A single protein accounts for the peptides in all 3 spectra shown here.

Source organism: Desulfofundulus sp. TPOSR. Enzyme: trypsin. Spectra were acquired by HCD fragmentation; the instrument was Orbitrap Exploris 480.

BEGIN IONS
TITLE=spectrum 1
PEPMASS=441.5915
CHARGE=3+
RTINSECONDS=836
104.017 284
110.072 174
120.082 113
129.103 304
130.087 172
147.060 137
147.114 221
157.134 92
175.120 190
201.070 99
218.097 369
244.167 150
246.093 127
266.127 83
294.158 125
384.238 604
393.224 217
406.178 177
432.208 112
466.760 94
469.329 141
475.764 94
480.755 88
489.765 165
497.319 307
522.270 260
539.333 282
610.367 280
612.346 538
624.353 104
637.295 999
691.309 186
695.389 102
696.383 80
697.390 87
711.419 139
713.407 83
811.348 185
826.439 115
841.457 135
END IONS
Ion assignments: imm. H 110.07, y1-H2O 129.10, y1-NH3 130.09, y1 147.11, AGH internal 266.13, GHV internal 294.16, b4 384.24, GHVV internal 393.22, a5 469.33, b10-H2O^2 480.76, b10^2 489.77, b5 497.32, y5 539.33, y6 610.37, b6 612.35, b7-H2O 695.39, b7-NH3 696.38, y7 711.42, b7 713.41, y8 826.44, b9 841.46
Possible sequences:
  RAVGLDTAGHVVK | 0.99

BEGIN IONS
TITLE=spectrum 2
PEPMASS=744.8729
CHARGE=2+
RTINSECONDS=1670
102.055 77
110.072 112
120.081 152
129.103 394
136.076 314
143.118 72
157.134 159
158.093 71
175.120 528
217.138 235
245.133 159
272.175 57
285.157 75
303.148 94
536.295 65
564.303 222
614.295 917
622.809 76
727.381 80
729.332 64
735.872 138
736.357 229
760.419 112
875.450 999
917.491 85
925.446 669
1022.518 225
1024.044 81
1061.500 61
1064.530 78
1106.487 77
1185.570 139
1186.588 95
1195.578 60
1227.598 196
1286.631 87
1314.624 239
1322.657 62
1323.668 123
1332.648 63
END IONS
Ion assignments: imm. E 102.06, imm. F 120.08, imm. Y 136.08, y1-NH3 158.09, y1 175.12, a2 217.14, b2 245.13, b4 564.30, y4 614.30, y9^2 622.81, precursor-H2O^2 735.87, precursor-NH3^2 736.36, b6 760.42, b7 875.45, y7 925.45, b8 1022.52, y8-NH3 1064.53, b9 1185.57, a10 1286.63, b10 1314.62
Possible sequences:
  MLYRPVDFYER | 0.99

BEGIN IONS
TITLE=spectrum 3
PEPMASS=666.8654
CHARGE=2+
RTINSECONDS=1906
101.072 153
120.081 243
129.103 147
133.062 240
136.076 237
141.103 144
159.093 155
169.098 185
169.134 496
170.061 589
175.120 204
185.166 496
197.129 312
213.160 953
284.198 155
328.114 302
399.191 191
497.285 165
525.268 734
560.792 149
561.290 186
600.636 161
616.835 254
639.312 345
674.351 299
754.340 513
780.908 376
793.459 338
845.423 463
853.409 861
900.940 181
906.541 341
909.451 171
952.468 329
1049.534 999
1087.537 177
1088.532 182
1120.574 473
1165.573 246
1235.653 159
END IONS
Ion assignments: imm. F 120.08, AP-CO internal 141.10, AP internal 169.10, PV-CO internal 169.13, y1 175.12, a2 185.17, PV internal 197.13, b2 213.16, b3 284.20, y9^2 525.27, y10^2 560.79, y10^2 M+1 561.29, y5 639.31, y6 754.34, y7 853.41, y8 952.47, y9 1049.53, y10 1120.57
Possible sequences:
  VLAPVVDEFTSR | 0.99

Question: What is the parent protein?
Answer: Pyridine nucleotide-disulphide oxidoreductase (SAMN02745219_02637, A0A1M6JL04, Desulfofundulus thermosubterraneus).

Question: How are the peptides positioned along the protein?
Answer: MLYRPVDFYER (60-70), RAVGLDTAGHVVK (80-92), VLAPVVDEFTSR (181-192).

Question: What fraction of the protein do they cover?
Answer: Out of 435 residues, 36; that is 8%.